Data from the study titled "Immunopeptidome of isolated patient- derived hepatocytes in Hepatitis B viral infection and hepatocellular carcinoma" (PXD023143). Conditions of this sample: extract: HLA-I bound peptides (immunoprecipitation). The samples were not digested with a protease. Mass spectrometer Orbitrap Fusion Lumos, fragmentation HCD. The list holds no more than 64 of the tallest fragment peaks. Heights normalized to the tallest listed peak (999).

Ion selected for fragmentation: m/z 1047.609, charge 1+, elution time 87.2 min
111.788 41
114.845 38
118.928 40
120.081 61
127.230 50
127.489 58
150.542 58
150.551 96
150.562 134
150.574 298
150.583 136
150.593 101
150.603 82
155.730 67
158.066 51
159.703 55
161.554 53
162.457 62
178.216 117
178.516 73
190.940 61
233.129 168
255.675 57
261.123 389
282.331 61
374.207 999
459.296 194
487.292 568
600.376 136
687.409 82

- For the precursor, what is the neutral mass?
  Result 1046.602 Da; calc: (m/z − 1.00728) × 1.

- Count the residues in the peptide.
  Residue count: 9.

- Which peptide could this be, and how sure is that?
  1. PYLLISTQI, high, 95%

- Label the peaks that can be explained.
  {"b3": 374.207, "b4": 487.292, "b2": 261.123, "a4": 459.296, "a2": 233.129, "b5": 600.376, "b6": 687.409}

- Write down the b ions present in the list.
  b2, b3, b4, b5 and b6.

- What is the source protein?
  GTP cyclohydrolase 1 feedback regulatory protein (GCHFR, P30047), residues 2 to 10.

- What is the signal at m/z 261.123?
  The peak at m/z 261.123 is the ion b2, which here means the first 2 residues (PY), charge 1+.